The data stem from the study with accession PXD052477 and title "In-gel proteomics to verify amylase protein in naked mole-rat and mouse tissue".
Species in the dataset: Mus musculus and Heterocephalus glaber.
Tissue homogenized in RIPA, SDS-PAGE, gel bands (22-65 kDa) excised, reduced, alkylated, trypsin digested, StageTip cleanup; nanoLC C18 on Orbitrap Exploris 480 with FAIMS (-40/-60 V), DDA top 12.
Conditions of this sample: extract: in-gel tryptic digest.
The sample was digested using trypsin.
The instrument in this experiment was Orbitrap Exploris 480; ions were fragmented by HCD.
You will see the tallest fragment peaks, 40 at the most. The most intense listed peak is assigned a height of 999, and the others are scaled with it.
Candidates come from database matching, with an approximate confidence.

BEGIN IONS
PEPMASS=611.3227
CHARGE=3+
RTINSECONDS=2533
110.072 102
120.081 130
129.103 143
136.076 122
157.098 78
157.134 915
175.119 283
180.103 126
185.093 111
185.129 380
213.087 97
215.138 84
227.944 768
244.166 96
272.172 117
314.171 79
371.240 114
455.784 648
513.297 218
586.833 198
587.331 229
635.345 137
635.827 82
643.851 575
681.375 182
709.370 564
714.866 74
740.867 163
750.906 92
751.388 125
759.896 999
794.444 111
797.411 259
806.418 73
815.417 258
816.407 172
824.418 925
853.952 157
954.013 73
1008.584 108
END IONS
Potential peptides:
  ALETMNFDVINGRPVR	99%
Mods: none; Elemental formula: C79H130N24O24S; Precursor error: +2.8 ppm; Backbone bonds with an ion: 9 of 15; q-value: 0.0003; From protein: Poly(A) binding protein, cytoplasmic 1-like 2A (Pabpc1l2a, A0ABA7IW68); Position in protein: 88-103; Protein's organism: Mus musculus; Residues whose order the peaks leave open: A1-L2, V9-R13, P14-V15
Peak labels: imm(F) 120.081, a2 157.134, y1 175.119, b2 185.129, b3 314.171, y3 371.240, y8²⁺ 455.784, y9²⁺ 513.297, y10²⁺ 586.833, y10²⁺ isotope 587.331, y11-NH3²⁺ 635.345, y11²⁺ 643.851, y6-NH3 681.375, y12²⁺ 709.370, y13-NH3²⁺ 751.388, y13²⁺ 759.896, y14-H2O²⁺ 815.417, y14²⁺ 824.418